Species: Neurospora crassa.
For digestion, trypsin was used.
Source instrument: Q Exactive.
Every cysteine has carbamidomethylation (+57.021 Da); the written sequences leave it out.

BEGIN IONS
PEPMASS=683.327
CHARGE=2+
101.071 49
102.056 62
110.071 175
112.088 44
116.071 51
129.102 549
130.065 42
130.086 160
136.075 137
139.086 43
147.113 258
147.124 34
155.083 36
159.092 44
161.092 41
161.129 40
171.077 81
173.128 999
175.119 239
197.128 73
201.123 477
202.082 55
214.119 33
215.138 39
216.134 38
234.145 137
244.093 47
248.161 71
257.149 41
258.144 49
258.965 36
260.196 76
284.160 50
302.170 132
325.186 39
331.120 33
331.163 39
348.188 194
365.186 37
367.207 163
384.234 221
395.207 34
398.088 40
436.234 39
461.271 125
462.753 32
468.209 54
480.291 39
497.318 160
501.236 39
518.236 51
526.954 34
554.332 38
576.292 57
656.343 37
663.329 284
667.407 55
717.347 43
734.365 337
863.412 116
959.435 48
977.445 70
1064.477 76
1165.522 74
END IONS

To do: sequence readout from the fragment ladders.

The precursor, m/z 683.327 with charge state 2+, has neutral mass 1364.639 Da.

y series (read from the C-terminus; start 19.018, water plus a proton):
y1 147.113: +128.095 = K
y2 234.145: +87.032 = S
y3 348.188: +114.043 = N
y4 461.271: +113.083 = L/I
y5 576.292: +115.021 = D
y6 663.329: +87.037 = S
y7 734.365: +71.036 = A
y8 863.412: +129.047 = E
y9 977.445: +114.033 = N
y10 1064.477: +87.032 = S
y11 1165.522: +101.045 = T
Interval from the last y ion to the full peptide (MH+): 200.12 = maybe L/I + S, or T + V; order not shown

Series: b; read from: N-terminus; start: a proton (1.007):
b2 201.123: +200.116 = maybe L/I + S, or T + V; order not shown
b3 302.170: +101.047 = T

So far the sequence reads [gap 200.116]TSNEASDLNSK, with masses in place of the unread parts. Each L may be isoleucine.

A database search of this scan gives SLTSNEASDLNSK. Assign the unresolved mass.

SL weighs 200.116, for the gap of 200.116.
Calculated mass 1364.642 Da; observed 1364.639 Da.

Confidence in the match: 99%
Annotated peaks:
173.128  a(2)
129.102  y(1)-H2O
201.123  b(2)
734.365  y(7)
663.329  y(6)
147.113  y(1)
348.188  y(3)
130.086  y(1)-NH3
234.145  y(2)
302.170  b(3)
461.271  y(4)
863.412  y(8)
1064.477  y(10)
1165.522  y(11)
197.128  internal-LT-H2O
977.445  y(9)
102.056  imm. E
576.292  y(5)
202.082  internal-SN
284.160  b(3)-H2O
959.435  y(9)-H2O
244.093  internal-NE
717.347  y(7)-NH3
331.163  y(3)-NH3
215.138  internal-LT
216.134  y(2)-H2O